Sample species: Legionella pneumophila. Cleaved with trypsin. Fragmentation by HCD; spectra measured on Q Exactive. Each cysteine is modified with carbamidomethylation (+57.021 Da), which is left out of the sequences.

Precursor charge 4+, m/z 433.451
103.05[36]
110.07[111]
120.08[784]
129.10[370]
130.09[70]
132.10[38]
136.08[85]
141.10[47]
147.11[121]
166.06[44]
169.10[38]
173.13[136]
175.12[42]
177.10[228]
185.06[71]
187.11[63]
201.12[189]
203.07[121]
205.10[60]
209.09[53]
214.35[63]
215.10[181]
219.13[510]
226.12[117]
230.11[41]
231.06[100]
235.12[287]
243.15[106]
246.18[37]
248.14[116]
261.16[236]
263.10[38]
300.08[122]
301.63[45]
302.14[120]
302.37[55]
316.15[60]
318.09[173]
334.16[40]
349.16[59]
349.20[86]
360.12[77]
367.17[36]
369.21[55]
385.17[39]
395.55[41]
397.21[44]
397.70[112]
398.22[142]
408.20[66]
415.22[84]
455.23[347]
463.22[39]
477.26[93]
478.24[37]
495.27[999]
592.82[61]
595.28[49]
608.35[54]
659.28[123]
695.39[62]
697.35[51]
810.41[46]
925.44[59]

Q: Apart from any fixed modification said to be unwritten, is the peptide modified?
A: Yes - oxidation on M5.

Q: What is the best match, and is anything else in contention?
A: KNPDM[Oxidation]GFDDSIPHNK
Probability correct: 0.99

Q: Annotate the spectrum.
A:
y_1 +K 147.11
y_2 +N 261.16
y_3 +H 398.22
y_4 +P 495.27
y_4 2+ 248.14
y_5 +I 608.35
y_6 +S 695.39
y_7 +D 810.41
y_8 +D 925.44
y_8 2+ 463.22
b_2 +KN 243.15
b_4 +PD 455.23
b_5 2+ +M[Oxidation] 301.63
b_6 +G 659.28
y_1-H2O 129.10
y_1-NH3 130.09
y_4-H2O 477.26
y_4-NH3 478.24
b_2-NH3 226.12
b_6-CH4SO 595.28
int(SI-CO) 173.13
int(GF-CO) 177.10
int(DS-H2O) 185.06
int(SI) 201.12
int(DS) 203.07
int(GF) 205.10
int(DD) 231.06
int(PH) 235.12
int(FD) 263.10
int(DDS-H2O) 300.08
int(DSI) 316.15
int(DDS) 318.09
int(PHN) 349.16
int(PDM[Oxidation]) 360.12
immonium H 110.07
immonium F 120.08

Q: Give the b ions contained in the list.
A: b2, b4, b5 and b6.

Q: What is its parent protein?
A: Lpg1803 family Dot/Icm T4SS effector (JBJ86_07930, A0A133X5K9), residues 159 to 173; it is shared, with other genes numbering 1.